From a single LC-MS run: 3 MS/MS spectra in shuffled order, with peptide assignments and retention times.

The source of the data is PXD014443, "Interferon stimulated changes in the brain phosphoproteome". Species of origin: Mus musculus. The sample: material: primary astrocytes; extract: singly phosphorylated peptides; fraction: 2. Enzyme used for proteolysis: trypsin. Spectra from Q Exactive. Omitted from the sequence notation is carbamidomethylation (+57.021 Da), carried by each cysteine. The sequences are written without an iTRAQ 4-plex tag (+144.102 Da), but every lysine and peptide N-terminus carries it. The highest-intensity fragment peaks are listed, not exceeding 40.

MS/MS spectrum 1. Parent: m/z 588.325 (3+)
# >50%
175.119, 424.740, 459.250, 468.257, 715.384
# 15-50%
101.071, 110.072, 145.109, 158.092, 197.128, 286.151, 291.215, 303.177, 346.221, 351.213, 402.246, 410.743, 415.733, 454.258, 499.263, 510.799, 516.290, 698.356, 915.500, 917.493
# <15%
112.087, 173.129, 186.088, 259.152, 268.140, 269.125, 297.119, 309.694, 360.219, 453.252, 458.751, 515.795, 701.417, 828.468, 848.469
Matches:
#1 NKSTESLQANVQR | 99%
Peak annotations: {"Q immonium": 101.071, "R-NH3 immonium": 112.087, "cleaved tag": 145.109, "y1-NH3": 158.092, "y1": 175.119, "int. AN": 186.088, "b1": 259.152, "y2-NH3": 286.151, "y2": 303.177, "b3++": 309.694, "b4-H2O++": 351.213, "b4++": 360.219, "y3": 402.246, "b5-H2O++": 415.733, "b5++": 424.740, "b6-H2O++": 459.250, "b6++": 468.257, "y4-NH3": 499.263, "b7-H2O++": 515.795, "y4": 516.290, "y6-NH3": 698.356, "b4-H2O": 701.417, "y6": 715.384, "y7": 828.468, "b5": 848.469, "y8": 915.500, "b6-H2O": 917.493}
RT (min): 51.5

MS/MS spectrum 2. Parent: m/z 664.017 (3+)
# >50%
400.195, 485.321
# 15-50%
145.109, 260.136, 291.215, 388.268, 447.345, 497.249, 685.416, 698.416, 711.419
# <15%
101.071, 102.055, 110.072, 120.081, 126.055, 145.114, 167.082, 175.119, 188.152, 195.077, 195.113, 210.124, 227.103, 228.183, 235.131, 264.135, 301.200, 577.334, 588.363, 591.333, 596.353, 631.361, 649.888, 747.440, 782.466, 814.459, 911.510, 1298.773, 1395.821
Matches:
#1 DAS[Phospho]PPPAFKPEPPK | 99%
Peak annotations: {"E immonium": 102.055, "F immonium": 120.081, "cleaved tag": 145.109, "int. PP": 195.113, "int. PE": 227.103, "b1": 260.136, "y1": 291.215, "y2": 388.268, "b3-H3PO4": 400.195, "y3": 485.321, "b4-H3PO4": 497.249, "int. PAFK": 588.363, "b9-H3PO4++": 591.333, "y4-H2O": 596.353, "p-H3PO4+++": 631.361, "y9++": 649.888, "int. PPAFK": 685.416, "y10++": 698.416, "y5": 711.419, "int. PPPAFK": 782.466, "int. PAFKPE": 814.459, "y9": 1298.773, "y10": 1395.821}
RT (min): 85.6

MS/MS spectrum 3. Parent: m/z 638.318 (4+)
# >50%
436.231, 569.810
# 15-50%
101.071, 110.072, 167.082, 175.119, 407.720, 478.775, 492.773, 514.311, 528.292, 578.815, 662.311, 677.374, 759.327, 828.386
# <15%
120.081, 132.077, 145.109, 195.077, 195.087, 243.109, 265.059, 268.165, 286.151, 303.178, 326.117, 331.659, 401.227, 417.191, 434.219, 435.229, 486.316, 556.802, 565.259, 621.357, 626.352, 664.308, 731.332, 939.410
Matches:
#1 QGAIYHGLATLLNQPS[Phospho]PMMQR | 99%
Peak annotations: {"Q immonium": 101.071, "H immonium": 110.072, "cleaved tag": 145.109, "y1": 175.119, "int. HG": 195.087, "int. NQ": 243.109, "int. PS[Phospho]": 265.059, "y2-NH3": 286.151, "y2": 303.178, "y5++": 331.659, "b3": 401.227, "b6++": 407.720, "y3-NH3": 417.191, "y3": 434.219, "b7++": 436.231, "a4": 486.316, "b8++": 492.773, "b4": 514.311, "b9++": 528.292, "y4": 565.259, "b10-H2O++": 569.810, "b10++": 578.815, "b11-H2O++": 626.352, "y5": 662.311, "b5": 677.374, "y6-H3PO4": 731.332, "y7-H3PO4": 828.386}
RT (min): 149.9